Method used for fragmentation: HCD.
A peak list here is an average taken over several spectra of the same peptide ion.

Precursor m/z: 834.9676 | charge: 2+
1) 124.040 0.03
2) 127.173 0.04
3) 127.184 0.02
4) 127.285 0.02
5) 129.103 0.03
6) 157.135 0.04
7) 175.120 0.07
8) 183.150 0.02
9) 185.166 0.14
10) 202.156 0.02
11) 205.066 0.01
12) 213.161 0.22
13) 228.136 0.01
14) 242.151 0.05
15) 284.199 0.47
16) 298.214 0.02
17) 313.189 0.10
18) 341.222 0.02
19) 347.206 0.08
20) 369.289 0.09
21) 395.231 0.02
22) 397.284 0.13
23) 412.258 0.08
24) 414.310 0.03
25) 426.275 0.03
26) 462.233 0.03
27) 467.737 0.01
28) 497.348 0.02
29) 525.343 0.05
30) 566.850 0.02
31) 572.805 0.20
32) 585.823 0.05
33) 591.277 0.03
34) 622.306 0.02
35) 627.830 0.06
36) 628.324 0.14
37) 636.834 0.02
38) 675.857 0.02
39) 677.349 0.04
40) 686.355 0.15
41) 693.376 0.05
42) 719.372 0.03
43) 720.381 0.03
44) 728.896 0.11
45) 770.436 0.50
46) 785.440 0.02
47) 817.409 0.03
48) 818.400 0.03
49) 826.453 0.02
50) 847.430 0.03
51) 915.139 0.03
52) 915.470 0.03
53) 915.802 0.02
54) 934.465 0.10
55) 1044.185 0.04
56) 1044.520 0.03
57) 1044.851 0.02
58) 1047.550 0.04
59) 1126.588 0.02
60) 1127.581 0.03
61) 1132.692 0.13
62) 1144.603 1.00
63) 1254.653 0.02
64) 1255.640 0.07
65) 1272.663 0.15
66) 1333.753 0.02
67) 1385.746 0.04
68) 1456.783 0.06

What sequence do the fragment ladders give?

Given a precursor m/z of 834.9676 and a charge of 2+, the neutral mass equals 1667.921 Da.

y series, C-terminal residue first, counted from water plus a proton (19.018):
y1 175.120: +156.102 = R
y3 347.206: +172.086 = a gap that could be A + T
y4 462.233: +115.027 = D
y5 591.277: +129.044 = E
y6 719.372: +128.095 = K
y7 847.430: +128.058 = Q
y8 934.465: +87.035 = S
y9 1047.550: +113.085 = L/I
y10 1144.603: +97.053 = P
y11 1272.663: +128.060 = Q
y12 1385.746: +113.083 = L/I
y13 1456.783: +71.037 = A
Remainder from the last y ion to MH+: 212.14 = a gap that could be L/I + V

Stepping through the b ions from the N-terminus, beginning from a proton (1.007):
b2 213.161: +212.154 = a gap that could be L/I + V
b3 284.199: +71.038 = A
b4 397.284: +113.085 = L/I
b5 525.343: +128.059 = Q

Partial sequence: (212.154 Da)ALQPLSQKED(172.086 Da)R. L stands for leucine or isoleucine, which have the same mass.

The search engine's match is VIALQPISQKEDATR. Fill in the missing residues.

VI weighs 212.152, for the gap of 212.154.
AT weighs 172.085, for the gap of 172.086.
Its calculated mass is 1667.921 Da, and the precursor gives 1667.921.

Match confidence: 99%
Identified fragments: 175.12 [y1]; 347.21 [y3]; 462.23 [y4]; 591.28 [y5]; 719.37 [y6]; 847.43 [y7]; 934.47 [y8]; 467.74 [y8(2+)]; 1047.55 [y9]; 1144.60 [y10]; 572.81 [y10(2+)]; 1272.66 [y11]; 636.83 [y11(2+)]; 1385.75 [y12]; 693.38 [y12(2+)]; 1456.78 [y13]; 728.90 [y13(2+)]; 785.44 [y14(2+)]; 213.16 [b2]; 284.20 [b3]; 397.28 [b4]; 525.34 [b5]; 1126.59 [y10-H2O]; 1127.58 [y10-NH3]; 1254.65 [y11-H2O]; 1255.64 [y11-NH3]; 627.83 [y11-H2O(2+)]; 628.32 [y11-NH3(2+)]; 720.38 [y13-NH3(2+)]; 185.17 [a2]; 369.29 [a4]; 497.35 [a5]; 826.45 [precursor-NH3(2+)]; 242.15 [internal-LQ]; 298.21 [internal-IAL]; 313.19 [internal-ALQ]; 426.28 [internal-IALQ]